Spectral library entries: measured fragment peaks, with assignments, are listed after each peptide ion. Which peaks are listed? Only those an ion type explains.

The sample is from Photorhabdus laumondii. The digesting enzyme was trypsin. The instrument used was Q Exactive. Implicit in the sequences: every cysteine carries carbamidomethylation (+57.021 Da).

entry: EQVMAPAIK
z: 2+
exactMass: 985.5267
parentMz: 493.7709
x: [70.066, 72.082, 84.045, 84.082, 86.097, 101.072, 102.056, 104.054, 129.102, 130.087, 141.103, 147.113, 169.097, 175.091, 203.085, 203.121, 230.114, 231.117, 240.098, 240.133, 241.081, 242.186, 258.109, 260.197, 282.181, 300.139, 302.153, 315.687, 331.235, 339.167, 353.219, 357.177, 371.176, 410.276, 428.287, 470.205, 499.324, 630.365, 729.434, 840.466]
ab: [10, 79, 36, 5, 15, 4, 34, 11, 8, 8, 3, 21, 24, 3, 3, 9, 3, 7, 100, 10, 11, 3, 43, 19, 19, 3, 3, 3, 7, 48, 10, 4, 12, 3, 98, 3, 57, 76, 58, 6]
label: ["imm(P)", "imm(V)", "imm(E-H2O)", "imm(K-NH3)", "imm(L/I)", "imm(Q)", "a1", "imm(M)", "y1-H2O", "y1-NH3", "int(AP-CO)", "y1", "int(AP)", "int(MA-CO)", "int(MA)", "int(VM-CO)", "a2", "int(VM)", "b2-H2O", "int(APA)", "b2-NH3", "y2-H2O", "b2", "y2", "int(PAI)", "int(MAP)", "int(VMA)", "y6^2", "y3", "b3-H2O", "int(APAI)", "b3", "int(MAPA)", "y4-H2O", "y4", "b4-H2O", "y5", "y6", "y7", "y8-NH3"]
Conf.: high, 99%

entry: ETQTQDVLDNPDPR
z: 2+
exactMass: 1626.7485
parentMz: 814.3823
x: [175.119, 202.119, 203.103, 212.103, 213.087, 230.114, 231.098, 244.093, 255.145, 272.172, 340.162, 341.146, 343.163, 345.141, 358.172, 359.156, 424.183, 442.194, 444.210, 459.221, 460.204, 473.200, 484.252, 570.253, 598.295, 685.278, 690.334, 703.289, 713.322, 784.346, 802.358, 826.406, 925.475, 1040.502, 1150.550, 1151.536, 1168.560, 1269.610, 1397.672]
ab: [4, 1, 2, 4, 6, 7, 2, 1, 2, 100, 1, 13, 1, 4, 1, 4, 7, 9, 1, 2, 3, 2, 9, 3, 16, 6, 2, 2, 14, 3, 2, 21, 10, 20, 1, 3, 9, 12, 1]
label: ["y1", "int(TQ-CO)", "a2", "int(NP)", "b2-H2O", "int(TQ)", "b2", "int(QD)", "y2-NH3", "y2", "int(QTQ-H2O)", "b3-H2O", "int(QDV)", "int(TQD)", "int(QTQ)", "b3", "int(NPDP)", "b4-H2O", "int(TQDV)", "int(TQTQ)", "b4", "int(QTQD)", "y4", "b5-H2O", "y5", "b6-H2O", "y12-H2O^2", "b6", "y6", "b7-H2O", "b7", "y7", "y8", "y9", "y10-H2O", "y10-NH3", "y10", "y11", "y12"]
Conf.: high, 99%

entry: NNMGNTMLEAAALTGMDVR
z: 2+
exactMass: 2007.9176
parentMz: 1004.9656
x: [175.119, 201.100, 212.067, 216.098, 229.094, 273.119, 274.188, 303.112, 343.108, 360.134, 400.129, 404.160, 417.156, 514.172, 531.200, 577.277, 614.236, 615.221, 632.244, 678.325, 745.278, 746.262, 791.409, 859.341, 862.449, 933.484, 988.388, 1115.553, 1133.564, 1246.650, 1377.691, 1460.726, 1478.735, 1592.783, 1631.791, 1632.787, 1649.805, 1780.847]
ab: [20, 5, 17, 5, 88, 6, 86, 6, 14, 29, 7, 7, 11, 7, 7, 36, 10, 21, 14, 54, 5, 14, 43, 11, 74, 63, 6, 9, 100, 89, 56, 5, 38, 17, 4, 10, 51, 9]
label: ["y1", "a2", "b2-NH3", "int(NT)", "b2", "int(GNT)", "y2", "int(NMG)", "b3-NH3", "b3", "b4-NH3", "int(MGNT)", "b4", "b5-NH3", "b5", "y5", "b6-H2O", "b6-NH3", "b6", "y6", "b7-H2O", "b7-NH3", "y7", "b8-NH3", "y8", "y9", "b9-NH3", "y11-H2O", "y11", "y12", "y13", "y14-H2O", "y14", "y15", "y16-H2O", "y16-NH3", "y16", "y17"]
Conf.: high, 99%

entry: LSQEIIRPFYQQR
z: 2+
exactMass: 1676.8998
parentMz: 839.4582
x: [120.081, 136.076, 173.129, 175.119, 201.124, 258.109, 286.151, 345.139, 458.224, 571.309, 610.851, 730.387, 739.401, 782.917, 821.394, 830.451, 830.951, 977.495, 1090.578, 1203.661, 1247.668, 1332.698, 1375.752, 1503.790, 1504.804]
ab: [29, 20, 28, 99, 25, 16, 18, 14, 54, 29, 49, 15, 15, 16, 20, 79, 100, 54, 77, 35, 15, 21, 17, 23, 28]
label: ["imm(F)", "imm(Y)", "a2", "y1", "b2", "int(QE)", "y2-NH3", "int(SQE)", "b4", "b5", "y9^2", "y11-H2O^2", "y11^2", "y12^2", "y6-NH3", "precursor-H2O^2", "precursor-NH3^2", "y7-NH3", "y8-NH3", "y9-NH3", "b10", "y10-NH3", "b11", "b12", "b12 iso1"]
Conf.: high, 99%

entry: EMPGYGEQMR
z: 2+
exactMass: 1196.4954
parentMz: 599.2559
x: [84.045, 102.056, 104.053, 127.087, 136.076, 155.082, 175.119, 233.096, 243.079, 261.091, 306.160, 318.145, 392.176, 434.219, 460.208, 469.214, 504.208, 563.260, 620.283, 783.347, 840.366, 937.420]
ab: [5, 4, 2, 7, 9, 27, 7, 33, 2, 6, 2, 6, 3, 6, 3, 100, 2, 4, 29, 22, 41, 43]
label: ["imm(E-H2O)", "a1", "imm(M)", "int(PG-CO)", "imm(Y)", "int(PG)", "y1", "a2", "b2-H2O", "b2", "y2", "int(PGY)", "y6^2", "y3", "y8-H2O^2", "y8^2", "int(PGYGE)", "y4", "y5", "y6", "y7", "y8"]
Conf.: high, 99%